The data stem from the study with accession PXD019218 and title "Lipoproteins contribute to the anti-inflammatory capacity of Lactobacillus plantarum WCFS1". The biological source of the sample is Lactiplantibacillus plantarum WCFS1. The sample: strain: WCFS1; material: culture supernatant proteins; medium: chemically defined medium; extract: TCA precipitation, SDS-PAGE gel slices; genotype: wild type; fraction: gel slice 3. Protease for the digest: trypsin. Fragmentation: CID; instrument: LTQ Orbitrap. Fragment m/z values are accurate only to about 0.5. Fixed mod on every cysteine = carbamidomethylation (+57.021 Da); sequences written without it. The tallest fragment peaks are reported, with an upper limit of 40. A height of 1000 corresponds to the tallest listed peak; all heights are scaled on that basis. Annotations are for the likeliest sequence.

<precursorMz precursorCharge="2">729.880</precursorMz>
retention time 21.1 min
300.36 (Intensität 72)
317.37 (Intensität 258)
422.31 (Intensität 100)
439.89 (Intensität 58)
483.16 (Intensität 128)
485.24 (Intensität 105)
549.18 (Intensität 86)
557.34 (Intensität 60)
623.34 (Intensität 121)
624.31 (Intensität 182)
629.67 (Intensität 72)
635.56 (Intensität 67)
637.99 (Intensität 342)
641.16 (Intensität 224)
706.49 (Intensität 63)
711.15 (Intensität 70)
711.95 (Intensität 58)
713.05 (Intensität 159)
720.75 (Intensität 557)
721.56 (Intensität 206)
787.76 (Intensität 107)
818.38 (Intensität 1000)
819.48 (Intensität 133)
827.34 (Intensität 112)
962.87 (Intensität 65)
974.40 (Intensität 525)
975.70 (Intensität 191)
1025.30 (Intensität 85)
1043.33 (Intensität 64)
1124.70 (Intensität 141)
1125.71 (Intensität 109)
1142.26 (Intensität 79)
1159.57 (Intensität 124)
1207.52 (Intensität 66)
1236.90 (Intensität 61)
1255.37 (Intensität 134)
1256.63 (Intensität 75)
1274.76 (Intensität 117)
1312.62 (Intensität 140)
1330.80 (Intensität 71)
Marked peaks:
  317.37 y3
  485.24 b5
  623.34 b7-H2O
  624.31 b7-NH3
  637.99 y13^2+
  641.16 b7
  720.75 precursor-H2O^2+
  818.38 y8
  819.48 y8 isotope
  974.40 y10
  1025.30 b11-H2O
  1043.33 b11
  1124.70 b12-H2O
  1125.71 b12-H2O isotope
  1159.57 y12
  1255.37 b13
  1256.63 y13-H2O
  1274.76 y13
  1312.62 b14
Possible identities:
* LADGQGVGDETVIGK (confidence 99%)
Mods: none; From protein: Pyruvate kinase (pyk, F9UPM3); Location: 477-491; Species: Lactiplantibacillus plantarum